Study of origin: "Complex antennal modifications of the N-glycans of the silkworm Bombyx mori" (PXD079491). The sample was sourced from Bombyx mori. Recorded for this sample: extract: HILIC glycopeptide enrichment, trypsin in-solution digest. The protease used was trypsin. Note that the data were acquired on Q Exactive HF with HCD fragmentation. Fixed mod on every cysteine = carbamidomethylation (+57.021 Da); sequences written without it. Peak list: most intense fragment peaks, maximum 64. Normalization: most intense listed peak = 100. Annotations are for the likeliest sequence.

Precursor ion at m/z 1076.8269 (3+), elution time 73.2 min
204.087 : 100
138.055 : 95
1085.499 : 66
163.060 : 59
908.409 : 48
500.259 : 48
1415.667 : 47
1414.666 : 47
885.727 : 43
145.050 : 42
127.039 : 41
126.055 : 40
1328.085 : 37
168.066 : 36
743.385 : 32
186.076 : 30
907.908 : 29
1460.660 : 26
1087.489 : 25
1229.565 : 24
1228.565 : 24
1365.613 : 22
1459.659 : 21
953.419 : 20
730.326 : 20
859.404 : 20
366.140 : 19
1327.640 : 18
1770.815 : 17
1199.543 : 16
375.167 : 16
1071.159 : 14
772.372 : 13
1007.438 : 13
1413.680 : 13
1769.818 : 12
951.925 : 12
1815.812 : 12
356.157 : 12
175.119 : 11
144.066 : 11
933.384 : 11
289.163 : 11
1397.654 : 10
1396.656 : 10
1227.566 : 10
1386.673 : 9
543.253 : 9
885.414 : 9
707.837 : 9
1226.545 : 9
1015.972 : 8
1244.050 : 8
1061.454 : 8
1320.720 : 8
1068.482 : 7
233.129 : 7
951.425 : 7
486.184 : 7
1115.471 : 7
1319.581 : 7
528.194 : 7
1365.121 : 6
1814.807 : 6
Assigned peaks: 175.119 = y1 +R, 289.163 = y2 +N, 500.259 = y4 +PN, 772.372 = y7 +GSQ, 859.404 = y8 +S, 1085.499 = y10 +PE, 543.253 = y10²⁺, 1199.543 = y11 +N, 1459.659 = y13 +PY, 730.326 = y13²⁺, 1814.807 = y18, 907.908 = y18²⁺, 951.425 = y19²⁺ +S, 743.385 = b6, 1228.565 = b11, 1327.640 = b12 +V, 1414.666 = b13 +S, 707.837 = b13²⁺, 1769.818 = b18, 885.414 = b18²⁺, 1365.121 = b27²⁺, 1068.482 = y10-NH3, 1396.656 = b13-H2O, 1386.673 = a13, 1071.159 = parent-NH3³⁺, 356.157 = int. PGGGS, 375.167 = int. PYN, 486.184 = int. PGSQ[Deamidated]D, 908.409 = y18²⁺ M+1, 951.925 = y19²⁺ M+1, 1229.565 = b11 M+1, 1397.654 = b13-H2O M+1, 1415.667 = b13 M+1, 1460.660 = y13 M+1, 1770.815 = b18 M+1, 1815.812 = y18 M+1
First choice: RPPYTQPGSQ[Deamidated]DVSPGGGSPYNPESGSQPNNR (moderate, 80%)
Measured neutral mass: 3227.459 Da